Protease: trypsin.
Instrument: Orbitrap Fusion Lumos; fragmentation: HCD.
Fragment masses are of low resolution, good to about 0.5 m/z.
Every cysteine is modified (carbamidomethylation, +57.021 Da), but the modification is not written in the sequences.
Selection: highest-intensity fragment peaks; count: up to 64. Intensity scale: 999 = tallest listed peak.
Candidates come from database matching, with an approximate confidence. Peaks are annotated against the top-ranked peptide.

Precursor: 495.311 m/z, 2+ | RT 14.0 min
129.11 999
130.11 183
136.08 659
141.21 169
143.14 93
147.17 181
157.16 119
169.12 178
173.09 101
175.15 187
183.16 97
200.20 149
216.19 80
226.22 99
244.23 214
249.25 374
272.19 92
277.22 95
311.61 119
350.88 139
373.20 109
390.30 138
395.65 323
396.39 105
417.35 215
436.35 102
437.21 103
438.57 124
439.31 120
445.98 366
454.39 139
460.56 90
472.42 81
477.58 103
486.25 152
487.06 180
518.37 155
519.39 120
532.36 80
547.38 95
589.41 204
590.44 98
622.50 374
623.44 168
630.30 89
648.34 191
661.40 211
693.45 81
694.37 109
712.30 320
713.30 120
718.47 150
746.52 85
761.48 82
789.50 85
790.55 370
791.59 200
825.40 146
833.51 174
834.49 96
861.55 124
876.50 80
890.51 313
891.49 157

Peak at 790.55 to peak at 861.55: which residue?
A gap of 71.00 fits alanine (A), residue mass 71.04.

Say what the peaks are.
y_1-H2O (129.11); y_6 (622.50); y_8 (790.55); y_8(2+) (395.65); y_2 (244.23); y_8+i (791.59); y_1 (147.17); y_6+i (623.44); b_6-H2O (518.37); p-H2O(2+) (486.25); b_2 (200.20); y_4 (454.39); y_9 (861.55); y_4-H2O (436.35); y_2-H2O (226.22); b_2-NH3 (183.16); b_8 (746.52); y_7 (693.45)

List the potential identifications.
KAPAPAPLPK
P(correct): 99%
Also possible: none found

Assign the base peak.
The ion y_1-H2O gives the peak at m/z 129.11; it corresponds to the last residue (K), charge 1+ after loss of water.